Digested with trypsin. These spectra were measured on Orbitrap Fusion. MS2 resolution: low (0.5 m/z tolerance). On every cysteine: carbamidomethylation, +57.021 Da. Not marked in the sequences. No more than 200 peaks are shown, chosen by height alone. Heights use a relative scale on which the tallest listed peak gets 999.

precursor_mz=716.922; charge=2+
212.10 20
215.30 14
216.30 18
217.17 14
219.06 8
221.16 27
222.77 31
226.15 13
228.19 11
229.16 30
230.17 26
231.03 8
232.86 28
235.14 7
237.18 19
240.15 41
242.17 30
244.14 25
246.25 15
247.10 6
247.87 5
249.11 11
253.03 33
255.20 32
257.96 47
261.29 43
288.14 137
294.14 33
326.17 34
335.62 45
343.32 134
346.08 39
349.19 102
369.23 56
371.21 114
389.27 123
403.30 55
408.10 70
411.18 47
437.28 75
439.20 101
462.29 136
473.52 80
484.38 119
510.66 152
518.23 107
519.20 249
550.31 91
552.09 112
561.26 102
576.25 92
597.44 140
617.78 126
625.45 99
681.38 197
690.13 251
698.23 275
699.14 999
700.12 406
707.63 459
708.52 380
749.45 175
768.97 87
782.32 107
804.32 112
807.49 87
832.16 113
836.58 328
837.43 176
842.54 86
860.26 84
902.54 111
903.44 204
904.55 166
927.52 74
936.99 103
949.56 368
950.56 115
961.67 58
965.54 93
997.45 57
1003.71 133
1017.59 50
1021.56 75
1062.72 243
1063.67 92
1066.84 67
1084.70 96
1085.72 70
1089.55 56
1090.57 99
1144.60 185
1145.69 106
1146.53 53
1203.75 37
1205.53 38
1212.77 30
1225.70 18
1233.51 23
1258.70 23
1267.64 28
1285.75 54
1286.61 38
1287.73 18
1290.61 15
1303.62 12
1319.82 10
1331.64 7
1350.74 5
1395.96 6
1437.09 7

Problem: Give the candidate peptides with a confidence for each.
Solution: LSGIIISTSVLSSR (very strong, 99%)

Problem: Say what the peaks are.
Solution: 240.15 [b3-H2O]; 244.14 [y2-H2O]; 343.32 [a4]; 349.19 [y3]; 371.21 [b4]; 462.29 [y4]; 484.38 [b5]; 561.26 [y5]; 597.44 [b6]; 707.63 [precursor-H2O^2]; 749.45 [y7]; 836.58 [y8]; 837.43 [y8 13C]; 949.56 [y9]; 950.56 [y9 13C]; 1062.72 [y10]; 1063.67 [y10 13C]; 1084.70 [b11]; 1085.72 [b11 13C]; 1258.70 [b13]

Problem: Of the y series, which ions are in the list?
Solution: y3, y4, y5, y7, y8, y9 and y10.

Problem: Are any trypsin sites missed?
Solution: None present.